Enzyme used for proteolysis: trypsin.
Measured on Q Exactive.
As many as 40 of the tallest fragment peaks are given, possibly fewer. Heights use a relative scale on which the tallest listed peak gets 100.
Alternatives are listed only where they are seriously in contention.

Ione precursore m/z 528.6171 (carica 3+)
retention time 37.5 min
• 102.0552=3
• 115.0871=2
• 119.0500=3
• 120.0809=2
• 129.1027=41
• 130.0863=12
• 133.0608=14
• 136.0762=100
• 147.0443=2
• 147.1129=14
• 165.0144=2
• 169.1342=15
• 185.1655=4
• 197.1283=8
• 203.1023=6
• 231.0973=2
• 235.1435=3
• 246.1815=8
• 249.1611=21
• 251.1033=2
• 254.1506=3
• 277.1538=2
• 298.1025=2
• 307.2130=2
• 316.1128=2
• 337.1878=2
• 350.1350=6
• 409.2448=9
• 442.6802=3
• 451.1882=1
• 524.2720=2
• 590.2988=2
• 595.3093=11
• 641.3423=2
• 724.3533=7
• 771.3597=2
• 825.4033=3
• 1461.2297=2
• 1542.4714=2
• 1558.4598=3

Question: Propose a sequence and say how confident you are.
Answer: YLKPVGTTEADYVK [99%]

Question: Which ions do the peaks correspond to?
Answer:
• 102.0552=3 E immonium
• 115.0871=2 unknown
• 119.0500=3 unknown
• 120.0809=2 unknown
• 129.1027=41 y1-H2O+
• 130.0863=12 y1-NH3+
• 133.0608=14 unknown
• 136.0762=100 Y immonium
• 147.0443=2 unknown
• 147.1129=14 y1+
• 165.0144=2 unknown
• 169.1342=15 int(PV-CO)
• 185.1655=4 unknown
• 197.1283=8 int(PV)
• 203.1023=6 int(TT)
• 231.0973=2 int(TE)
• 235.1435=3 unknown
• 246.1815=8 y2+
• 249.1611=21 a2+
• 251.1033=2 unknown
• 254.1506=3 int(PVG)
• 277.1538=2 b2+
• 298.1025=2 int(EAD-H2O)
• 307.2130=2 unknown
• 316.1128=2 int(EAD)
• 337.1878=2 unknown
• 350.1350=6 int(ADY)
• 409.2448=9 y3+
• 442.6802=3 unknown
• 451.1882=1 unknown
• 524.2720=2 y4+
• 590.2988=2 y11++
• 595.3093=11 y5+
• 641.3423=2 unknown
• 724.3533=7 y6+
• 771.3597=2 unknown
• 825.4033=3 y7+
• 1461.2297=2 unknown
• 1542.4714=2 unknown
• 1558.4598=3 unknown